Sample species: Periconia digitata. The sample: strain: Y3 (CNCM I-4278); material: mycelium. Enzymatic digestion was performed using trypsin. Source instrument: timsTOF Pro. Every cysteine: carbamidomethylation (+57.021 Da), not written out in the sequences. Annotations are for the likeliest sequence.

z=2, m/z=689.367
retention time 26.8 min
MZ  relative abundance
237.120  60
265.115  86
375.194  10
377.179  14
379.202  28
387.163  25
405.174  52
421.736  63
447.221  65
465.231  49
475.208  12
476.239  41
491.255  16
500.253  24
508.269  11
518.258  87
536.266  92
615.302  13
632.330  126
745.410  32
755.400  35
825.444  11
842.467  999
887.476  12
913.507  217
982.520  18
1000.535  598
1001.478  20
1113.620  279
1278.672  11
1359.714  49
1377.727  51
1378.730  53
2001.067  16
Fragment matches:
y3+: 375.194
y4+: 476.239
y6+: 632.330
y7+: 745.410
y8+: 842.467
y8++: 421.736
y9+: 913.507
y10+: 1000.535
y11+: 1113.620
b2+: 265.115
b4+: 465.231
b5+: 536.266
y8-NH3+: 825.444
y10-H2O+: 982.520
b4-H2O+: 447.221
b5-H2O+: 518.258
b6-H2O+: 615.302
a2+: 237.120
a5+: 508.269
prec+: 1377.727
prec+ M+1: 1378.730
Peptide call: TYISAPIGVTAER
Certainty: near certain
Chemical formula: C61H100N16O20
Calculated mass: 1376.7300 Da
Share of listed intensity explained: 90%
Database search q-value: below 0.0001
Residues whose order the peaks leave open: T1-Y2, G8-V9, A11-R13